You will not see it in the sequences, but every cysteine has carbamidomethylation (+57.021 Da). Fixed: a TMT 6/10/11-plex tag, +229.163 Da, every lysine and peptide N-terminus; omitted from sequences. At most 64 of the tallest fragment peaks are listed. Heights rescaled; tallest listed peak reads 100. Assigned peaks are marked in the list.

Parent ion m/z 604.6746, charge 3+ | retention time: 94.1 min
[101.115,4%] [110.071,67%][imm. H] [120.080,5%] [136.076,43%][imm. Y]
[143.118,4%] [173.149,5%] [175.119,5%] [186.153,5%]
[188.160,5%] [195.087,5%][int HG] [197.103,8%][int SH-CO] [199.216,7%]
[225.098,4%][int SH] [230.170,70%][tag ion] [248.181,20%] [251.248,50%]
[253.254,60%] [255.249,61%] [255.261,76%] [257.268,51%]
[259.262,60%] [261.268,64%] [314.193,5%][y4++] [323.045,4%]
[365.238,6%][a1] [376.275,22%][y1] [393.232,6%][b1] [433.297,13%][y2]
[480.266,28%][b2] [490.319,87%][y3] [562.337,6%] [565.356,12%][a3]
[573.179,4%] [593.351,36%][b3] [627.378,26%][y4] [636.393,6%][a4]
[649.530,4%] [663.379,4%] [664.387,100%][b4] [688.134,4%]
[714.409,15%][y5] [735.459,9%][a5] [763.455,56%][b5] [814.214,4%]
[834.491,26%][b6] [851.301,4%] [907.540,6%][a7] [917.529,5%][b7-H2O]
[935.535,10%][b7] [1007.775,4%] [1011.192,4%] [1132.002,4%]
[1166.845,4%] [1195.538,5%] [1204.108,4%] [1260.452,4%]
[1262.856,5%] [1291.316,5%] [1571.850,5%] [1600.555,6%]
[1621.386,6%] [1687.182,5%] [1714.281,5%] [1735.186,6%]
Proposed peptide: YSIAVATYSHGGK - 0.99
Formula: C77[13C]8H132N18[15N]2O23 | Precursor error: +2.0 ppm | Bonds covered: 12 of 12 | Observed mass: 1811.002 Da | Stretches of unproven order: none

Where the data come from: The origin of the sample is Mytilus galloprovincialis. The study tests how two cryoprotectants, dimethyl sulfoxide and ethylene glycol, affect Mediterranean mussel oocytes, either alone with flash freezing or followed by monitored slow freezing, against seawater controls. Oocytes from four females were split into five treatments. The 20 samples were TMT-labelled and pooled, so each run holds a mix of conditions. Conditions of this sample: material: oocytes; multiplexed conditions: seawater control, DMSO 1.5 M, ethylene glycol 1.5 M, each cryoprotectant with flash freezing or monitored slow freezing; fraction: 6. Proteins were cut into peptides with trypsin. Measured on LTQ Orbitrap Elite.